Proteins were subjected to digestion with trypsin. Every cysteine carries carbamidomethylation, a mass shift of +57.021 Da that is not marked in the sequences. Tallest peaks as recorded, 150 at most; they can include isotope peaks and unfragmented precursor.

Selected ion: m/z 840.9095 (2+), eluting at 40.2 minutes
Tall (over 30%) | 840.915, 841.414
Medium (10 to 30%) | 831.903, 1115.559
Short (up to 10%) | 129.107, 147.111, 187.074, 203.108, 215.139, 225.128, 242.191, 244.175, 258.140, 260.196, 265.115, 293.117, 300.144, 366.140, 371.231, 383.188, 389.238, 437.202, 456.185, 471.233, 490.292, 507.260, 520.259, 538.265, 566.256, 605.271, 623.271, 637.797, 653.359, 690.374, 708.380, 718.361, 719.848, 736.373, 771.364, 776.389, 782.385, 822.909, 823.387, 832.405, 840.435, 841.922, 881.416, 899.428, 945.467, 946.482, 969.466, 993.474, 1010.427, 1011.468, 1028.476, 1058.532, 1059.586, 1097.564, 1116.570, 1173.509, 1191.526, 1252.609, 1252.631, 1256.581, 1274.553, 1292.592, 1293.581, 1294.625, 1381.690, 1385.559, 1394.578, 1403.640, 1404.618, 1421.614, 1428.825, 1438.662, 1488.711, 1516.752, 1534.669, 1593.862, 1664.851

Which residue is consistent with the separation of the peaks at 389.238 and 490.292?
The two peaks differ by 101.054; this matches threonine (T), residue mass 101.048.

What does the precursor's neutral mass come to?
It comes to 1679.804 Da, via (m/z − 1.00728) × 2.

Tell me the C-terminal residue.
K = lysine.

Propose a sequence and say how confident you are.
ELGEHGLYEYTELK (99%)

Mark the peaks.
y(1) at 147.11, a(2) at 215.14, b(2)-H2O at 225.13, y(2) at 260.20, y(3)-H2O at 371.23, y(3) at 389.24, internal HGLY at 471.23, y(4) at 490.29, a(5) at 538.27, b(5) at 566.26, b(6)-H2O at 605.27, b(6) at 623.27, b(11)-H2O++ at 637.80, y(5) at 653.36, b(7)-H2O at 718.36, y(12)++ at 719.85, b(7) at 736.37, y(13)++ at 776.39, y(6) at 782.39, parent-H2O++ at 831.90, parent-H2O++ isotope at 832.41, b(8)-H2O at 881.42, b(8) at 899.43, y(7) at 945.47, b(9) at 1028.48, y(8) at 1058.53, y(9)-H2O at 1097.56, y(9) at 1115.56, y(9) isotope at 1116.57, b(10)-H2O at 1173.51, b(10) at 1191.53, y(10) at 1252.63, b(11)-H2O at 1274.55, b(11) at 1292.59, y(11) at 1381.69, b(12) at 1421.61, y(12) at 1438.66

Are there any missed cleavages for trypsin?
There are none.

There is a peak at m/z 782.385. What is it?
What appears at m/z 782.385 is y(6), namely the last 6 residues (EYTELK), charge 1+.

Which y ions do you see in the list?
y1, y2, y3, y4, y5, y6, y7, y8, y9, y10, y11, y12 and y13.